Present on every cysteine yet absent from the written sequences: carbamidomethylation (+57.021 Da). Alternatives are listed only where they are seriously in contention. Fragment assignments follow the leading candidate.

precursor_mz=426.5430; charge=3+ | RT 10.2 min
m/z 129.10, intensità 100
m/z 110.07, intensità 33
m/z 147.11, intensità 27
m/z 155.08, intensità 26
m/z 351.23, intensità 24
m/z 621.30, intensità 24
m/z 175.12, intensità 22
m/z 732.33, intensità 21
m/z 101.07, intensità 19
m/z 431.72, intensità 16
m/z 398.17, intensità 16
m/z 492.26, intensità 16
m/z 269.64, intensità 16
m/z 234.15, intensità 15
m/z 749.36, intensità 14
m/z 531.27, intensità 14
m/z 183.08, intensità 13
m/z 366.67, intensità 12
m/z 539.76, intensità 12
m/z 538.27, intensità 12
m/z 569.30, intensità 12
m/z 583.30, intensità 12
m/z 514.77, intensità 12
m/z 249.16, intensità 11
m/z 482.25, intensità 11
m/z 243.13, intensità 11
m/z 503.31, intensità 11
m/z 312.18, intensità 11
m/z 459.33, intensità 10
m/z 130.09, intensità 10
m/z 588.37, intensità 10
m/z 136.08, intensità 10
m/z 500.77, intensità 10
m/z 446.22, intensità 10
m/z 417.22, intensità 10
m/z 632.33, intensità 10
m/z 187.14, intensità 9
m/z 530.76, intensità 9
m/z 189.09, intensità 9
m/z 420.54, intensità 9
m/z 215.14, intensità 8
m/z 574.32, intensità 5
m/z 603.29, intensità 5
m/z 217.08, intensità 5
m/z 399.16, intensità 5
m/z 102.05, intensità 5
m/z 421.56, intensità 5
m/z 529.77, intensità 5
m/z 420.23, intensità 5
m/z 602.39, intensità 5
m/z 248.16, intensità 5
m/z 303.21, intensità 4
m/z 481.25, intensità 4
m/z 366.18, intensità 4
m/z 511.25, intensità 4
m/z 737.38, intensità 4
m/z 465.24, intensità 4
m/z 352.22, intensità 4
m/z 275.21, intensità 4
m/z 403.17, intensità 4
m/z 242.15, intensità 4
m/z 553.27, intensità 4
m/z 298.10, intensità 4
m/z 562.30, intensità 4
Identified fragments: 101.07 is a1 | 102.05 is imm(E) | 129.10 is y1-H2O | 130.09 is y1-NH3 | 147.11 is y1 | 183.08 is b2-NH3 | 275.21 is y2 | 298.10 is b3-NH3 | 366.18 is y6-H2O^2 | 366.67 is y6-NH3^2 | 398.17 is b4-H2O | 420.54 is p-H2O^3 | 431.72 is y7^2 | 482.25 is y8^2 | 492.26 is y4 | 511.25 is b5-H2O | 530.76 is y9-H2O^2 | 539.76 is y9^2 | 603.29 is y5-H2O | 621.30 is y5 | 732.33 is y6-NH3 | 749.36 is y6
Best match: QADTLQEGCKK (near certain, 99%)
Error: -0.8 ppm
Bonds covered: 8 of 10
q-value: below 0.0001
Stretches of unproven order: Q1-A2, G8-C9

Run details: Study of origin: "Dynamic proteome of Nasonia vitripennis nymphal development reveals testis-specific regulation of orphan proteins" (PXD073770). The sample analysed here came from Nasonia vitripennis. Digestion protease: trypsin. Instrument for these spectra: Q Exactive HF.